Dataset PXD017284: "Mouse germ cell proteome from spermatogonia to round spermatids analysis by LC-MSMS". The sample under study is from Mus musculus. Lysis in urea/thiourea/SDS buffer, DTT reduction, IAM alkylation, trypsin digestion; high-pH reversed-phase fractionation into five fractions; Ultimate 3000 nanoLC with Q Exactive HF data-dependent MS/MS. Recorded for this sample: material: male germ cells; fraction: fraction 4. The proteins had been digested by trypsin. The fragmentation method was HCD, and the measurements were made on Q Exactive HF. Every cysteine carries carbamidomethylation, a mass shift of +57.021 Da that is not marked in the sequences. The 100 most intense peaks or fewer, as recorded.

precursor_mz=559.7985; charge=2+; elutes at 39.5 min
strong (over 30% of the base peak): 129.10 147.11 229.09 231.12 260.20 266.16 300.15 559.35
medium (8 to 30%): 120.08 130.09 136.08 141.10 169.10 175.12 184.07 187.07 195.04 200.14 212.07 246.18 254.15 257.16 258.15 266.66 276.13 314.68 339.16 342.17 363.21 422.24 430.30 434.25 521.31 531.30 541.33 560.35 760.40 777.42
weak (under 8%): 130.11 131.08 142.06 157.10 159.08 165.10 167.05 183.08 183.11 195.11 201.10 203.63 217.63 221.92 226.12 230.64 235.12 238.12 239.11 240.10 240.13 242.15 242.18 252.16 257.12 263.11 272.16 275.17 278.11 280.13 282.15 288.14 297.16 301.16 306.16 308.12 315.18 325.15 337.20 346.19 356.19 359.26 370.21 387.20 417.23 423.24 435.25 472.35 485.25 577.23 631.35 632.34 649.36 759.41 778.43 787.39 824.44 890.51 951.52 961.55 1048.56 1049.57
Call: NNIQQVFQK
Assignment confidence: confident
Elemental formula: C49H79N15O15
Monoisotopic mass: 1117.5880 Da
Mass error: -5.0 ppm
Share of listed intensity explained: 31%
Cleavages seen: 7 of 8
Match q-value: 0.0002
Organism: Mus musculus
Residues the ladder does not order: none
Peak identities:
147.11	y1
275.17	y2
422.24	y3
521.31	y4
649.36	y5
777.42	y6
890.51	y7
229.09	b2
342.17	b3
129.10	y1-H2O
130.09	y1-NH3
257.16	y2-H2O
258.15	y2-NH3
632.34	y5-NH3
760.40	y6-NH3
212.07	b2-NH3
325.15	b3-NH3
201.10	a2
356.19	internal-NIQ
370.21	internal-IQQ
120.08	imm. F
130.11	y1-H2O M+1
423.24	y3 M+1
778.43	y6 M+1